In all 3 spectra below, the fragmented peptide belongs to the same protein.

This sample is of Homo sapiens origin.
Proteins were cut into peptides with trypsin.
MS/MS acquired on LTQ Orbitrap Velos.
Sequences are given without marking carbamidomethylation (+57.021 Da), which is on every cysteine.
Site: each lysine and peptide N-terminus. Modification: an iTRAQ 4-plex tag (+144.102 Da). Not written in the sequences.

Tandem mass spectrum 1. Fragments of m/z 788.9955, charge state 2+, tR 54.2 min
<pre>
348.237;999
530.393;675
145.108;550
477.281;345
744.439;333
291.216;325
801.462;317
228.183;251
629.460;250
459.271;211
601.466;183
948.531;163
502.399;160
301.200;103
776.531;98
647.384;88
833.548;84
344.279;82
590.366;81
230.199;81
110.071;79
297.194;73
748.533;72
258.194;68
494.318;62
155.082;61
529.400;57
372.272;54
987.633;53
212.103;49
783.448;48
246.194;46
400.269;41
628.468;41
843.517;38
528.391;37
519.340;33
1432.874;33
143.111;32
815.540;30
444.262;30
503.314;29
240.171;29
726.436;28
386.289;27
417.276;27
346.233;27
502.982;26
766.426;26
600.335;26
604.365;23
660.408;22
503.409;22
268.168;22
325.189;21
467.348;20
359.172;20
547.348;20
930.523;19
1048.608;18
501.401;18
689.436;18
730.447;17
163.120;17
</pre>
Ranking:
1) IKVFGPGIEGK [99%]
Peak labels: cleaved tag at 145.108 | int(GP) at 155.082 | int(GPG) at 212.103 | a1 at 230.199 | b1 at 258.194 | int(PGI) at 268.168 | y1 at 291.216 | int(GPGI) at 325.189 | int(KV-CO) at 344.279 | y2 at 348.237 | int(FGPG) at 359.172 | int(KV) at 372.272 | b5 2+ at 417.276 | y3-H2O at 459.271 | y3 at 477.281 | b7 2+ at 494.318 | a2 at 502.399 | a2 M+1 at 503.409 | int(KVF) at 519.340 | b2 at 530.393 | y4 at 590.366 | a3 at 601.466 | b3 at 629.460 | y5 at 647.384 | y10 2+ at 660.408 | y6-H2O at 726.436 | y6 at 744.439 | a4 at 748.533 | b4 at 776.531 | y7-H2O at 783.448 | y7 at 801.462 | b5-H2O at 815.540 | b5 at 833.548 | y8-H2O at 930.523 | y8 at 948.531 | b7 at 987.633

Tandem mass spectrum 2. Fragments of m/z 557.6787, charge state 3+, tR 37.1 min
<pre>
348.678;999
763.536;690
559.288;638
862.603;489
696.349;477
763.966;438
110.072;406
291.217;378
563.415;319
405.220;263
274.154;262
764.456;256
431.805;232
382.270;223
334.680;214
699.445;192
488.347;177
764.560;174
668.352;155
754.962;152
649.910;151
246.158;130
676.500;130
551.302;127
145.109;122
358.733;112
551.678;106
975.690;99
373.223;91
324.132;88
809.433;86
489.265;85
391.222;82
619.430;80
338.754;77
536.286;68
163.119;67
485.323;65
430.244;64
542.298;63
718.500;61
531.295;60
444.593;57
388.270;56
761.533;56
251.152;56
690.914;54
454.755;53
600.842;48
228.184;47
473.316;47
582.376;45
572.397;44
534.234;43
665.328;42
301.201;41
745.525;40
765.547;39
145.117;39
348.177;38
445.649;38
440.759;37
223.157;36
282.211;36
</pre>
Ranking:
1) EVGEHLVSIKK [99%]
Peak labels: immonium H at 110.072 | cleaved tag at 145.109 | int(HL-CO) at 223.157 | a1 at 246.158 | int(HL) at 251.152 | b1 at 274.154 | y2 2+ at 282.211 | y1 at 291.217 | int(GEH) at 324.132 | y3 2+ at 338.754 | b5 2+ at 348.678 | b2 at 373.223 | y4 2+ at 382.270 | b6 2+ at 405.220 | b3 at 430.244 | y5 2+ at 431.805 | b7 2+ at 454.755 | y6 2+ at 488.347 | b8-H2O 2+ at 489.265 | a4 at 531.295 | precursor-H2O 3+ at 551.678 | b4 at 559.288 | y2 at 563.415 | int(VSIK) at 572.397 | y9 2+ at 649.910 | a5 at 668.352 | y3 at 676.500 | b10 2+ at 690.914 | b5 at 696.349 | y10 2+ at 699.445 | y4-H2O at 745.525 | y4 at 763.536 | b6 at 809.433 | y5 at 862.603 | y6 at 975.690

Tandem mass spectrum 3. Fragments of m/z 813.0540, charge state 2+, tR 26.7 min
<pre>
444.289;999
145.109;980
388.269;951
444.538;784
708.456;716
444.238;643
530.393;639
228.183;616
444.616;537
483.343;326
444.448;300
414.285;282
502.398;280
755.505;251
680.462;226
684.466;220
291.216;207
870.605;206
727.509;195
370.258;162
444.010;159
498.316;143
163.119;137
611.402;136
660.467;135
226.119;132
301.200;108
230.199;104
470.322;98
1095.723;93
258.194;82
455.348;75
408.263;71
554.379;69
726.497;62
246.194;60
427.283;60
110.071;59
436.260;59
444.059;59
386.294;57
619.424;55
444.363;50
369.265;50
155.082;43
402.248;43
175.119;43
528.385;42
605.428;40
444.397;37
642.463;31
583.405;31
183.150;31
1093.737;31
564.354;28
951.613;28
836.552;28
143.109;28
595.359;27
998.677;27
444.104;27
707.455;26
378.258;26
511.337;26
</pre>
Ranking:
1) LKPGAPLKPK [99%]
Peak labels: cleaved tag at 145.109 | int(PGA) at 226.119 | a1 at 230.199 | b1 at 258.194 | y1 at 291.216 | y2-H2O at 370.258 | b5 2+ at 378.258 | y2 at 388.269 | int(KPG) at 427.283 | int(PGAPL) at 436.260 | int(PLK) at 483.343 | int(KPGA) at 498.316 | a2 at 502.398 | b2 at 530.393 | int(APLK) at 554.379 | b8 2+ at 619.424 | y3-H2O at 642.463 | y3 at 660.467 | b4 at 684.466 | int(PGAPLK) at 708.456 | a5 at 727.509 | b5 at 755.505 | y5 at 870.605 | y8 at 1095.723

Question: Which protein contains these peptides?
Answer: Filamin-B (FLNB, O75369).